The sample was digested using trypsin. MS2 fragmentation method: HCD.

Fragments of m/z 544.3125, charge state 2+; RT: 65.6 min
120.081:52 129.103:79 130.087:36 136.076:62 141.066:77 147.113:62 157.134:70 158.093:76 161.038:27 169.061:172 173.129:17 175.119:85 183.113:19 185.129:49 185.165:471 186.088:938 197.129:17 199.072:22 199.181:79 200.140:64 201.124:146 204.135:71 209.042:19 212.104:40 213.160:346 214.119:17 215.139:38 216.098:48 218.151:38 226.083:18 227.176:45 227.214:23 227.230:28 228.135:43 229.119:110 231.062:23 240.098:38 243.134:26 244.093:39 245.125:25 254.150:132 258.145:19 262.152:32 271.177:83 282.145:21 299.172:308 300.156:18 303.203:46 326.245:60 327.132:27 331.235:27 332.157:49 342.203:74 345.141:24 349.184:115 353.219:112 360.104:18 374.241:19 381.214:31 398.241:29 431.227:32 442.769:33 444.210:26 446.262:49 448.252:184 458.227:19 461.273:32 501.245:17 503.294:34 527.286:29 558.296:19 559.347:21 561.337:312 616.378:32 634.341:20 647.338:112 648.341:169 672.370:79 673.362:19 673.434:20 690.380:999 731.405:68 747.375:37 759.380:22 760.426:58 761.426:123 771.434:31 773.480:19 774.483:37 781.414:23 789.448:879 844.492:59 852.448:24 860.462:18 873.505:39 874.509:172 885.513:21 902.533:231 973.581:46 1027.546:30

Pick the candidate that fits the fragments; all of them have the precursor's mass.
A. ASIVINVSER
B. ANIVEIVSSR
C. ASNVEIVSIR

The answer is ANIVEIVSSR, option B. The number of matched b and y ions is 1 for A, 12 for B and 1 for C.

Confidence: 99%
Fragment matches: 158.093 = a2+; 169.061 = b2-NH3+; 175.119 = y1+; 186.088 = b2+; 200.140 = internal NI-CO; 201.124 = internal VE-CO; 215.139 = internal EI-CO; 228.135 = internal NI; 229.119 = internal VE; 243.134 = internal EI; 245.125 = y2-NH3+; 262.152 = y2+; 271.177 = a3+; 282.145 = b3-NH3+; 299.172 = b3+; 332.157 = y3-NH3+; 342.203 = internal IVE; 349.184 = y3+; 381.214 = b4-NH3+; 398.241 = b4+; 431.227 = y4-NH3+; 442.769 = y8-H2O++; 448.252 = y4+; 527.286 = b5+; 561.337 = y5+; 672.370 = y6-H2O+; 690.380 = y6+; 771.434 = y7-H2O+; 789.448 = y7+; 885.513 = y8-NH3+; 902.533 = y8+
Probably mixed in: LVLLGESAVGK (2+, m/z 543.33): 147.113 = y1+; 204.135 = y2+; 213.160 = b2+; 303.203 = y3+; 326.245 = b3+; 374.241 = y4+; 461.273 = y5+; 647.338 = y7+; 760.426 = y8+; 873.505 = y9+